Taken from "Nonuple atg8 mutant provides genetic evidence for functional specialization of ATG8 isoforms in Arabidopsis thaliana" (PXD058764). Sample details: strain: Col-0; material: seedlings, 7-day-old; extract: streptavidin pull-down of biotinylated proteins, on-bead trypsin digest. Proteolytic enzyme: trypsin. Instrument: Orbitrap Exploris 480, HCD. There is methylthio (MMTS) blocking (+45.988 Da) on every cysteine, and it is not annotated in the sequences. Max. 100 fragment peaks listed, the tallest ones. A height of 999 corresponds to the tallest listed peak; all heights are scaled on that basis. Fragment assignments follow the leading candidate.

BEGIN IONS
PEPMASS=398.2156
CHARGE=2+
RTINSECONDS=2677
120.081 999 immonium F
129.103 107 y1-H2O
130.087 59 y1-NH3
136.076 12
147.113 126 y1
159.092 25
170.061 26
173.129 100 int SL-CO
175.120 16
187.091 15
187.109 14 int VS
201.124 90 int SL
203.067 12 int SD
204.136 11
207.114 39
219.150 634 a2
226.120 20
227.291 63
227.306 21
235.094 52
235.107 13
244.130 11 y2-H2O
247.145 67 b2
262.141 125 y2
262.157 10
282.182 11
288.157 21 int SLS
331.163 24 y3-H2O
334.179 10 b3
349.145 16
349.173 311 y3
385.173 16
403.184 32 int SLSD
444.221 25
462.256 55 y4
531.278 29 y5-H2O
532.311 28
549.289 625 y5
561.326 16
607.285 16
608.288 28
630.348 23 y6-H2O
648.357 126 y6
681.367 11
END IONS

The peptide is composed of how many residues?
7 residues.

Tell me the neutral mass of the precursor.
(m/z − 1.00728) × 2 = 794.417 Da.

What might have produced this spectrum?
FVSLSDK (confident)

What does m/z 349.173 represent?
The ion y3 accounts for m/z 349.173: the last 3 residues (SDK), charge 1+.